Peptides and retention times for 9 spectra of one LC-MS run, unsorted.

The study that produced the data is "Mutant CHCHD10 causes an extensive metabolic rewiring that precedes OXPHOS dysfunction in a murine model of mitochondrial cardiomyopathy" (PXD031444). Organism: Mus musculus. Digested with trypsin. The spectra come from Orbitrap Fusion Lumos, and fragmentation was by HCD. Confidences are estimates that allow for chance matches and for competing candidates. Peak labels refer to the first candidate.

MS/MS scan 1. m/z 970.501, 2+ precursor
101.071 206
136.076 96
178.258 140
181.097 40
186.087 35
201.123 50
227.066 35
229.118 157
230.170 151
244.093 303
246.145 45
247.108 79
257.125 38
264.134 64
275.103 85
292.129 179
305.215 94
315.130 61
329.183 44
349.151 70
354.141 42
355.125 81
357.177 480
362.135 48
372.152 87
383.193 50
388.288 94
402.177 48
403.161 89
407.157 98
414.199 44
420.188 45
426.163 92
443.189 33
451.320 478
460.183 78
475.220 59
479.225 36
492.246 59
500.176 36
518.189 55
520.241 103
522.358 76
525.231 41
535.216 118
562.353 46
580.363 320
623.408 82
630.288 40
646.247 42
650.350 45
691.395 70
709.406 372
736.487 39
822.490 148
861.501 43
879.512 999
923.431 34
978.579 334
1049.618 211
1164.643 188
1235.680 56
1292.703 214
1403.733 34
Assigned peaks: y5 at 879.512; b3 at 357.177; y1 at 451.320; y3 at 709.406; y6 at 978.579; y2 at 580.363; internal DQ at 244.093; y10 at 1292.703; y7 at 1049.618; immonium Q at 101.071; y8 at 1164.643; internal QY at 292.129; b2 at 229.118; y4 at 822.490; internal DQYQ at 535.216; b4 at 520.241; internal DQY at 407.157; immonium Y at 136.076; intact tag at 305.215; internal QGAD at 372.152; internal YQG at 349.151; y3-H2O at 691.395; internal QY-CO at 264.134; internal GADA at 315.130; a4 at 492.246; y9 at 1235.680; a2 at 201.123; y2-H2O at 562.353; internal QYQ at 420.188; a3 at 329.183; y5-H2O at 861.501; b5-H2O at 630.288; internal QGA at 257.125; internal QG at 186.087; y11-NH3 at 1403.733
What it could be:
- IDQYQGADAVGLEEK[+304.2071] (prob. 0.99)
tR = 44.5 min

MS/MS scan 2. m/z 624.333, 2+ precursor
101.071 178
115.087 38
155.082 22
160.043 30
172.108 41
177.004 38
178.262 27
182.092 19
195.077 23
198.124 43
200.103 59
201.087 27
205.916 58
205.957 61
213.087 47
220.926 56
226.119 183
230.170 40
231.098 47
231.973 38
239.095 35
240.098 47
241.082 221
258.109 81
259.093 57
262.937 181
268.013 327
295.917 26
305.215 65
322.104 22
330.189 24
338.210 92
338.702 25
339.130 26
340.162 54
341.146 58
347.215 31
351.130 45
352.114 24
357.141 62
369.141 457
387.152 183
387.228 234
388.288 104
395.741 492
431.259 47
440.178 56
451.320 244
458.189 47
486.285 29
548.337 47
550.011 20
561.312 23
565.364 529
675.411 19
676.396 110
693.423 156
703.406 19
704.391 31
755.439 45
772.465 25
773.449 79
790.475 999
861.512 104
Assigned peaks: y4 at 790.475; y2 at 565.364; y4++ at 395.741; b3-H2O at 369.141; y1 at 451.320; y4-NH3++ at 387.228; b2-H2O at 241.082; internal PQ at 226.119; b3 at 387.152; immonium Q at 101.071; y3 at 693.423; y3-NH3 at 676.396; y5 at 861.512; internal EQ at 258.109; y4-NH3 at 773.449; intact tag at 305.215; internal QA at 200.103; b2 at 259.093; b4-H2O at 440.178; internal PQN at 340.162; internal EQ-H2O at 240.098; y5++ at 431.259; a2 at 231.098; y2-NH3 at 548.337; b4 at 458.189; internal PQ-CO at 198.124; internal QA-CO at 172.108; y4-H2O at 772.465; y3-H2O at 675.411
What it could be:
- EEQAPQNK[+304.2071] (prob. 0.99)
tR = 10.3 min

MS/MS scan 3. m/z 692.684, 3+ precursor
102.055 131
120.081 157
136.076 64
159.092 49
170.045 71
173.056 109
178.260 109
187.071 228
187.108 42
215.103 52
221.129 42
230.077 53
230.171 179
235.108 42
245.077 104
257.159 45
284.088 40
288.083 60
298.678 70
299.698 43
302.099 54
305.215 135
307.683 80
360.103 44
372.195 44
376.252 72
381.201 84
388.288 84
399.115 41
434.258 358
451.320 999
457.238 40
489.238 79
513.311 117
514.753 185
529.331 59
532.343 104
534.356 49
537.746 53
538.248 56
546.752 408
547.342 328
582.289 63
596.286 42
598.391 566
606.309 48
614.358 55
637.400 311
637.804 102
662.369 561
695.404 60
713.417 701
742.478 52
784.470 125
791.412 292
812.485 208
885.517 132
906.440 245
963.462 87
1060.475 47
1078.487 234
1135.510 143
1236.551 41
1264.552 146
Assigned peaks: y1 at 451.320; y3 at 713.417; y2 at 598.391; b3 at 662.369; b1 at 434.258; b2 at 547.342; b4 at 791.412; b5 at 906.440; b7 at 1078.487; internal GE at 187.071; y4 at 812.485; immonium F at 120.081; b9 at 1264.552; b8 at 1135.510; intact tag at 305.215; immonium E at 102.055; internal N[+0.9840]G at 173.056; internal DE at 245.077; b6 at 963.462; y3-H2O at 695.404; internal N[+0.9840]GD at 288.083; b2-H2O at 529.331; internal EN[+0.9840]G at 302.099; internal GDG at 230.077; internal VD at 215.103; b7-H2O at 1060.475; internal DEN[+0.9840] at 360.103; y2++ at 299.698; internal VD-CO at 187.108; a9 at 1236.551; internal EN[+0.9840]G-H2O at 284.088
What it could be:
- [+304.2071]-ELDEN[+0.9840]GDGEVDFK[+304.2071] (prob. 0.99)
tR = 55.7 min

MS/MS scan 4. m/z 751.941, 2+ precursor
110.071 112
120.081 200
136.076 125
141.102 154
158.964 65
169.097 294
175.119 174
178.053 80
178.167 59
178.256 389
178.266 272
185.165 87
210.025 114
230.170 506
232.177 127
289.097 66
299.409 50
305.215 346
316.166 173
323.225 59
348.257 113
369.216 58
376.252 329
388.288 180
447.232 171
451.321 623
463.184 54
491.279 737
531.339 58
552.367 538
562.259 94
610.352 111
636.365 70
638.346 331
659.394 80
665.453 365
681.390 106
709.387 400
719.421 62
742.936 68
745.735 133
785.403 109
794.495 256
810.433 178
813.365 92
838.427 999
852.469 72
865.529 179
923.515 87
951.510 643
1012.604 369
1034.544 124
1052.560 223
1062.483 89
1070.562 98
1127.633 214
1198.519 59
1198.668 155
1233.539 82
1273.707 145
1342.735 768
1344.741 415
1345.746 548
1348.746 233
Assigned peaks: b5 at 838.427; b2 at 491.279; b6 at 951.510; y1 at 451.321; y2 at 552.367; b4 at 709.387; y6 at 1012.604; y3 at 665.453; intact tag at 305.215; b3 at 638.346; b1 at 376.252; y4 at 794.495; b7 at 1052.560; y7 at 1127.633; immonium F at 120.081; y5 at 865.529; a5 at 810.433; b7-H2O at 1034.544; a1 at 348.257; a3 at 610.352; a4 at 681.390; a6 at 923.515; parent-H2O++ at 742.936; internal DFAE at 463.184
What it could be:
- [+304.2071]-ADFAEITK[+304.2071] (prob. 0.99)
tR = 57.2 min

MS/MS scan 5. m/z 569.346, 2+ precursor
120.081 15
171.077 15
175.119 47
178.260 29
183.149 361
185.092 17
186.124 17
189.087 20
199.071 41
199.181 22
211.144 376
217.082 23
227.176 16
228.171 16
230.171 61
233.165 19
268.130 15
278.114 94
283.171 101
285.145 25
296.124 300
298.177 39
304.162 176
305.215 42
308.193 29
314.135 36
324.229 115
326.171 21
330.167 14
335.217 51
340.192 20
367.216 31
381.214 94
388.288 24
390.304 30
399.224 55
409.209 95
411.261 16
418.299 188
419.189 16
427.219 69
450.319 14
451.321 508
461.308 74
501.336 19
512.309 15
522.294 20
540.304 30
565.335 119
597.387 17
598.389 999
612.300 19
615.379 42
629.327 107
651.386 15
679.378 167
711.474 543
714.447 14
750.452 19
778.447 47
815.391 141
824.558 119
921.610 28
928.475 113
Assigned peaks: y2 at 598.389; y3 at 711.474; y1 at 451.321; internal PL at 211.144; internal PL-CO at 183.149; b3-H2O at 296.124; y4 at 824.558; internal PLL at 324.229; b4-H2O at 409.209; y5++ at 461.308; b4 at 427.219; a4 at 399.224; intact tag at 305.215; b2-H2O at 199.071; internal SPL at 298.177; b3 at 314.135; b5 at 540.304; y5 at 921.610; b2 at 217.082; internal LL-CO at 199.181; a2 at 189.087; b5-H2O at 522.294; internal SP at 185.092; internal LL at 227.176; internal SPLL at 411.261; immonium F at 120.081; a5 at 512.309
What it could be:
- ESPLLFK[+304.2071] (prob. 0.98)
tR = 57.7 min

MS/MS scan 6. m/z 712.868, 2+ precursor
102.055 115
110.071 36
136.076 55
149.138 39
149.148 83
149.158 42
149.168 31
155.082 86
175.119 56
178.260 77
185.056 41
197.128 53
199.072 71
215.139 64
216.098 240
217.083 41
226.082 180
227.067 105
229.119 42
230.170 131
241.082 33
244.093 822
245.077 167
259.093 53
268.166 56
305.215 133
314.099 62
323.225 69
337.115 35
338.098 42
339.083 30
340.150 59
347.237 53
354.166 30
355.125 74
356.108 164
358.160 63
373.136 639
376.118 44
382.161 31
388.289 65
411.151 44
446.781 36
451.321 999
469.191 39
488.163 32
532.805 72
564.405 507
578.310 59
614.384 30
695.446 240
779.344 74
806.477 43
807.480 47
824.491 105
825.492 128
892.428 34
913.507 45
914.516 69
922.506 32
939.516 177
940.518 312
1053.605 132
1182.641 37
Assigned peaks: y1 at 451.321; b2 at 244.093; b3 at 373.136; y2 at 564.405; y3 at 695.446; a2 at 216.098; b2-H2O at 226.082; y5 at 939.516; internal DE at 245.077; b3-NH3 at 356.108; intact tag at 305.215; immonium E at 102.055; b2-NH3 at 227.067; y4 at 824.491; b3-H2O at 355.125; internal EID at 358.160; internal EID-H2O at 340.150; internal EE at 259.093; internal DEM at 376.118; y4-H2O at 806.477; internal ID at 229.119; internal DE-CO at 217.083; b4-NH3 at 469.191; internal EE-H2O at 241.082
What it could be:
- NEEIDEMIK[+304.2071] (prob. 0.99)
tR = 48.4 min

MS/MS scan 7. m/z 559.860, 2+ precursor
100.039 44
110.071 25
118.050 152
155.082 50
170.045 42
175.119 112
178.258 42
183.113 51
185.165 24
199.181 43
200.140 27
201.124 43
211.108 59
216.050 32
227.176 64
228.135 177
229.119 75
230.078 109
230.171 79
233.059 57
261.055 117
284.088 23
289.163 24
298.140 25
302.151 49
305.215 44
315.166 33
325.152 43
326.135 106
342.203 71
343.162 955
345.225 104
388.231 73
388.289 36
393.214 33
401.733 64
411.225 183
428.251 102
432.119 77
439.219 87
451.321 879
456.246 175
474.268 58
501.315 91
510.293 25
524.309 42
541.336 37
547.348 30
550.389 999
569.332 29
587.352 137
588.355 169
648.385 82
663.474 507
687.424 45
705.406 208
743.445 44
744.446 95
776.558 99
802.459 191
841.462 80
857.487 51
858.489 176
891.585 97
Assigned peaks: y2 at 550.389; b3 at 343.162; y1 at 451.321; y3 at 663.474; b2 at 228.135; b4 at 456.246; internal ND at 230.078; b3-NH3 at 326.135; a4 at 428.251; y4 at 776.558; y5 at 891.585; b4-NH3 at 439.219; internal DL at 229.119; internal DLL at 342.203; internal LL at 227.176; b2-NH3 at 211.108; intact tag at 305.215; internal LL-CO at 199.181; internal DL-CO at 201.124; b3-H2O at 325.152; a5 at 541.336; a3 at 315.166; b5 at 569.332; a2 at 200.140
What it could be:
- LNDLLVK[+304.2071] (prob. 0.95)
tR = 49.5 min

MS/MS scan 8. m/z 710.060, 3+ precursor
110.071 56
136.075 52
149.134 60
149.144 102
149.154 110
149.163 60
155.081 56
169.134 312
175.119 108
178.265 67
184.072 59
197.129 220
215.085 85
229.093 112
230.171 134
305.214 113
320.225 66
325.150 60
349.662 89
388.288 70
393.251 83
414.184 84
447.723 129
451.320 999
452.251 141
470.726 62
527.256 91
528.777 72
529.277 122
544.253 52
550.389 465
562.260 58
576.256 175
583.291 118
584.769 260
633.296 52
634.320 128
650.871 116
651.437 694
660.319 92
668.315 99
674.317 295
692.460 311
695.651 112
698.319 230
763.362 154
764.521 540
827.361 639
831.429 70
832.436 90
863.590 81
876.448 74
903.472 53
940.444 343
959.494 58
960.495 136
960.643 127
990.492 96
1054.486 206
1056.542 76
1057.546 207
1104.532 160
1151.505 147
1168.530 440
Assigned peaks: y1 at 451.320; y3 at 651.437; b4 at 827.361; y4 at 764.521; y2 at 550.389; b7 at 1168.530; b5 at 940.444; internal PV-CO at 169.134; b3 at 698.319; internal PV at 197.129; b6 at 1054.486; b7-CH4SO at 1104.532; b4-CH4SO at 763.362; b7-NH3 at 1151.505; b1 at 452.251; b3-CH4SO at 634.320; y6 at 960.643; b2 at 583.291; intact tag at 305.214; internal NN at 229.093; b6-CH4SO at 990.492; y5 at 863.590; b5-CH4SO at 876.448
What it could be:
- [+304.2071]-M[+15.9949]MDEINNPVLTVK[+304.2071] (prob. 0.95)
tR = 68.1 min

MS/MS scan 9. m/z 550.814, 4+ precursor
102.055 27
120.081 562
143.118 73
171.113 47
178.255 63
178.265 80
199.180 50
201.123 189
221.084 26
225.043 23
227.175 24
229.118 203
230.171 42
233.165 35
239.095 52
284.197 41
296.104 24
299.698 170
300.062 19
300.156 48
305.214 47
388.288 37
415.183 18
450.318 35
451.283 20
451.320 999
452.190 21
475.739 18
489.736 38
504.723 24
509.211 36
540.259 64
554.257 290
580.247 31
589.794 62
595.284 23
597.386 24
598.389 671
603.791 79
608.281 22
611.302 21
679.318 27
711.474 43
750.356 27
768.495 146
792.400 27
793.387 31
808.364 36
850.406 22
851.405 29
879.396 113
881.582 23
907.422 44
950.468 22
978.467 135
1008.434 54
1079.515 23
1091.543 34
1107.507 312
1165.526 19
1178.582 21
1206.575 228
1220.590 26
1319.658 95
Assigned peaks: y1 at 451.320; y2 at 598.389; immonium F at 120.081; b11 at 1107.507; b11++ at 554.257; b12 at 1206.575; b2 at 229.118; a2 at 201.123; y2++ at 299.698; y4 at 768.495; b10 at 978.467; b13 at 1319.658; b12++ at 603.791; internal IG-CO at 143.118; internal LI-CO at 199.180; b3 at 300.156; intact tag at 305.214; internal IG at 171.113; y3 at 711.474; internal LIG at 284.197; b10++ at 489.736; b8 at 793.387; immonium E at 102.055; internal LI at 227.175; b12-NH3++ at 595.284; a11 at 1079.515; y5 at 881.582; a10 at 950.468; b9 at 850.406; a12 at 1178.582; internal HGQE at 452.190; b4 at 415.183
What it could be:
- VEADLAGHGQEVLIGLFK[+304.2071] (prob. 0.99)
tR = 86.5 min